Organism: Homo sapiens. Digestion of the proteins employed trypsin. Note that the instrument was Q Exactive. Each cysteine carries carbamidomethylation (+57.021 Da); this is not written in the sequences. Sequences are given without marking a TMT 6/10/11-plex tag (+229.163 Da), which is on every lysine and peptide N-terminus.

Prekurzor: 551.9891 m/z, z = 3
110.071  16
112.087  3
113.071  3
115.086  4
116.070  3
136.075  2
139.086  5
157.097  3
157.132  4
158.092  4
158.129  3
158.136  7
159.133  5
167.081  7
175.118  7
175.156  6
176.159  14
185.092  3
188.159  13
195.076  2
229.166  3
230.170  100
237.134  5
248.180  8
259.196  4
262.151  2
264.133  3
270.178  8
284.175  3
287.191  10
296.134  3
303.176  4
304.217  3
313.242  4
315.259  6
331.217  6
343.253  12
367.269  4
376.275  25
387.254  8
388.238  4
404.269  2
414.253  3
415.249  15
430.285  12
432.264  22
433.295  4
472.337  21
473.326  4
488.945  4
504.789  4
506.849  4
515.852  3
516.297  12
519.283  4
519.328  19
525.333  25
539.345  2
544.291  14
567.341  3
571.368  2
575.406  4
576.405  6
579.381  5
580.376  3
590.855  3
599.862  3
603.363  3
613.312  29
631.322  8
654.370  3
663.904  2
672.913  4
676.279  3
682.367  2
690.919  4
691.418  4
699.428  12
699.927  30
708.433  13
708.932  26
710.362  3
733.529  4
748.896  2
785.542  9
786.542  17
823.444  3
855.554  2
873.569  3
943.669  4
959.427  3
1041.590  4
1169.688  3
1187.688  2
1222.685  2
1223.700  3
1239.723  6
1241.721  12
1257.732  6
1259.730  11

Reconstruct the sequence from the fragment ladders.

The neutral mass of the precursor (m/z 551.9891, 3+) is 1652.945 Da.

y series, read from the C-terminus, starting from water plus a proton (19.018):
y1 376.275: +357.257 = K(+229.16)
y2 733.529: +357.254 = K(+229.16)
y4 943.669: +210.140 = maybe L/I + P; order not shown
Between the last y ion and the whole peptide (MH+): 710.28 = an unresolved gap

With a proton (1.007) as the starting point, the b ladder from the N-terminus reads:
b1 287.191: +286.184 = G with the terminal +229.16
b2 415.249: +128.058 = Q
b3 544.291: +129.042 = E

Between the cleavages of b 544.291 and y 943.669, by the precursor mass: 167.00 = S(+79.97)

From these steps alone: GQES[+79.9663][gap 210.140]KK.

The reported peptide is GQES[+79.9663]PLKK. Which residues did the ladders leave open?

The gap of 210.140 is PL, calculated 210.137.
Calculated mass 1652.947 Da; observed 1652.945 Da.

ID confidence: firm
What each peak is: 376.275: y1+ | 733.529: y2+ | 367.269: y2++ | 943.669: y4+ | 472.337: y4++ | 287.191: b1+ | 415.249: b2+ | 544.291: b3+ | 506.849: y5-H3PO4++ | 1222.685: y6-NH3+ | 571.368: y6-H3PO4++ | 613.312: b4-H3PO4+ | 710.362: b5-H3PO4+ | 823.444: b6-H3PO4+ | 590.855: b7-H3PO4++ | 259.196: a1+ | 387.254: a2+ | 516.297: a3+ | 519.328: parent-H3PO4+++ | 230.170: cleaved tag